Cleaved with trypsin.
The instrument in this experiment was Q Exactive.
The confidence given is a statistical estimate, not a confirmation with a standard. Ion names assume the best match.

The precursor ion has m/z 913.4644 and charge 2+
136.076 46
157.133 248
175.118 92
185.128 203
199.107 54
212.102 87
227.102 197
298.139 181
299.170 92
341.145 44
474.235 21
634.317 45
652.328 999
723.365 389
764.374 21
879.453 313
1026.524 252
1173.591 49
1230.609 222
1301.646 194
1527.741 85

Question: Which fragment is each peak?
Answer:
652.328	y6+
723.365	y7+
879.453	y9+
1026.524	y10+
1173.591	y11+
1230.609	y12+
1301.646	y13+
1527.741	y15+
764.374	y15++
185.128	b2+
299.170	b3+
634.317	y6-H2O+
157.133	a2+
199.107	int. PE-CO
212.102	int. NP
227.102	int. PE
298.139	int. PEA
341.145	int. NPE
136.076	Y immonium

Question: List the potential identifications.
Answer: AINPEAGFFGVAPGTSYK
Assignment confidence: 99%

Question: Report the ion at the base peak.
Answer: m/z 652.328 corresponds to y6+, i.e. the last 6 residues (PGTSYK), charge 1+.